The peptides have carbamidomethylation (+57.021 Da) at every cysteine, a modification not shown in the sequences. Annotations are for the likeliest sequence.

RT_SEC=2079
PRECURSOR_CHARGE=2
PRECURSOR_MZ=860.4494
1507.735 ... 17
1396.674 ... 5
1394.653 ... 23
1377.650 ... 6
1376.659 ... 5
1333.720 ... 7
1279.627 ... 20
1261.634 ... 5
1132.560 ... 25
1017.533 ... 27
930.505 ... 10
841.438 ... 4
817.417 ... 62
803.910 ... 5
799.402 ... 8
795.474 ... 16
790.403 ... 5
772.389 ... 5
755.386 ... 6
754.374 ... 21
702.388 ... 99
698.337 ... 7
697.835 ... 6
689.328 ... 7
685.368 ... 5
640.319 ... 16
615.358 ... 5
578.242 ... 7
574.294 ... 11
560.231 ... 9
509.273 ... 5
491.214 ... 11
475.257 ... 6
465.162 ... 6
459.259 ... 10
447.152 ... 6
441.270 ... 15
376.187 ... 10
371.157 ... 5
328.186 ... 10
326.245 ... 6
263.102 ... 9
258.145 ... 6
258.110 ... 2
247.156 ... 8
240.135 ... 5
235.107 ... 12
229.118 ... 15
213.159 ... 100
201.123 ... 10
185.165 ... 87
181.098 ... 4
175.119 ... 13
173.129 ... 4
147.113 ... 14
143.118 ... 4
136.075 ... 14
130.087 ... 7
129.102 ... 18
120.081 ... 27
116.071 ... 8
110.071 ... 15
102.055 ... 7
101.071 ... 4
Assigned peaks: 101.071 imm(Q) | 120.081 imm(F) | 129.102 y1-H2O+ | 130.087 y1-NH3+ | 147.113 y1+ | 173.129 internal SI-CO | 185.165 a2+ | 201.123 internal SI | 213.159 b2+ | 229.118 internal ID | 235.107 internal DF-CO | 258.145 y2-NH3+ | 263.102 internal DF | 326.245 b3+ | 328.186 internal VID | 376.187 internal IDF | 441.270 b4+ | 459.259 y4+ | 465.162 internal DFDS | 475.257 internal VIDF | 491.214 internal IDFD | 509.273 y9++ | 615.358 y5+ | 640.319 y11++ | 689.328 y12-NH3++ | 697.835 y12++ | 698.337 y12++ iso1 | 702.388 y6+ | 754.374 y13++ | 772.389 b7-H2O+ | 790.403 b7+ | 799.402 y7-H2O+ | 803.910 y14++ | 817.417 y7+ | 930.505 y8+ | 1017.533 y9+ | 1132.560 y10+ | 1261.634 b11+ | 1279.627 y11+ | 1376.659 y12-H2O+ | 1394.653 y12+ | 1507.735 y13+
Sequence: IVIDFDSIN(deam)SRPSQK, probability 99%
PTMs: deamidation on N9 | Formula: C75H122N20O26 | Calculated monoisotopic mass: 1718.8839 Da | Share of listed intensity explained: 82% | Bond coverage: 12 of 14 | Organism: Homo sapiens | Neutral mass: 1718.884 Da | Order taken from the database: P12-Q14

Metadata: The specimen is from Homo sapiens. Sample details: run type: fraction series; strain: MHCC97H; material: cells; health: hepatocellular carcinoma; method: Q Exactive, data-dependent LC-MS/MS. The fragmentation method was HCD.